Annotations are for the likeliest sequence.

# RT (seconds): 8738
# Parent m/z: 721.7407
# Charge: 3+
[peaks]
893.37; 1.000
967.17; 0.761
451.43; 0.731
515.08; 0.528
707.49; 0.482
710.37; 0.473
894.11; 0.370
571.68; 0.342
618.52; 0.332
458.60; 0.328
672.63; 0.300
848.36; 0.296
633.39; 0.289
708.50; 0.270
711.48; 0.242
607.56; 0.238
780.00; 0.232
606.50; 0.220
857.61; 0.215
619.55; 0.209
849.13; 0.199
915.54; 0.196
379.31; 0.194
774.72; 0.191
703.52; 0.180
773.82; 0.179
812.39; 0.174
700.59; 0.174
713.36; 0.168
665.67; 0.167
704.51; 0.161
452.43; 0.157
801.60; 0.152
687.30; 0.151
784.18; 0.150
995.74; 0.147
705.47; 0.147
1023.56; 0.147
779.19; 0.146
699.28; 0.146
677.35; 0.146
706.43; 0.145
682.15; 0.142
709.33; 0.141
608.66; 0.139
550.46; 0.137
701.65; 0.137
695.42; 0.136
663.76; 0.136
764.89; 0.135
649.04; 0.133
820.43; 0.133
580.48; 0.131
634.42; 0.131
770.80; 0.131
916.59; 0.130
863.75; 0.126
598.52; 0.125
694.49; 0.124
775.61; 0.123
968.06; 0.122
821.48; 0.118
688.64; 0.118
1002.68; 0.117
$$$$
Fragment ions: 379.31 y3, 606.50 y5, 707.49 y6, 820.43 y7, 682.15 y13++, 633.39 b3, 801.60 b5, 915.54 b7, 515.08 b8++, 571.68 b9++, 672.63 b11++, 893.37 b15++, 634.42 b3 iso1, 708.50 y6 iso1, 916.59 b7 iso1
Candidates: {"(tmtpro)-LSQPAGGLLDSITNIFGR": 0.90}
Calculated mass: 2162.2020 Da | Intensity explained: 31% | Species: Homo sapiens | Order not shown by the fragments: L1-Q3, P4-A5, D10-S11, N14-I15, F16-R18

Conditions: The sample originates from Homo sapiens. Recorded for this sample: strain: HEK293T; material: cultured cells; extract: AHA-labelled newly synthesized proteins, streptavidin enrichment. The digest was prepared with trypsin. Spectra from Orbitrap Fusion Lumos, fragmentation method CID. Fragment m/z values are accurate only to about 0.5.